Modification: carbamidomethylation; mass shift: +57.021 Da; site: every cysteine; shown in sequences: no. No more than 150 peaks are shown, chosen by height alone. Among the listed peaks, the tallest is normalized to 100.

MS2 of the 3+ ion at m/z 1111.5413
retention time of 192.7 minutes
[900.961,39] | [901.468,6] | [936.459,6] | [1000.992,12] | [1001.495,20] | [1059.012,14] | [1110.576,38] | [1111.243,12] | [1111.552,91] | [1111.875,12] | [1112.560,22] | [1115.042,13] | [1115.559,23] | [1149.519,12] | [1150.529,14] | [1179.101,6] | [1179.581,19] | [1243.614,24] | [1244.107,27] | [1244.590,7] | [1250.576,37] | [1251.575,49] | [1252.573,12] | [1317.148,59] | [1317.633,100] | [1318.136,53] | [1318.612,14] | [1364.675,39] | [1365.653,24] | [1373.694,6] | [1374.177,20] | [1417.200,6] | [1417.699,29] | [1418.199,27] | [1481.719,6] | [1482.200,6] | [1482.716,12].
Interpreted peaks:
ion	m/z
y16²⁺	900.961
y17²⁺	936.459
y18²⁺	1000.992
y20²⁺	1115.042
y21²⁺	1179.581
y23²⁺	1317.633
y24²⁺	1374.177
y25²⁺	1417.699
y26²⁺	1482.200
y24-NH3²⁺	1365.653
prec³⁺	1111.552
y16²⁺ M+1	901.468
y18²⁺ M+1	1001.495
y23²⁺ M+1	1318.136
y25²⁺ M+1	1418.199
Proposed peptides:
#1 GLAGAESIFEQ[Deamidated]LDEAPEVDTGTVEKERVEGR: 45%
#2 GLAGAESIFEQLDEAPEVDTGTVEKERVEGR isolated at M+1: 10%
Either deamidation, or the instrument picked a heavier isotope.
Observed mass: 3331.602 Da

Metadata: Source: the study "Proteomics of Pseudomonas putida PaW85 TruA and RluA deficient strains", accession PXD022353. Sample origin: Pseudomonas putida KT2440. Sample conditions: strain: PaW85 (KT2440 isogenic); material: whole cells; genotype: truA deletion; medium: M9 glucose + casamino acids; time: mid-log phase. Proteolytic enzyme: trypsin. Note that the instrument was LTQ Orbitrap XL.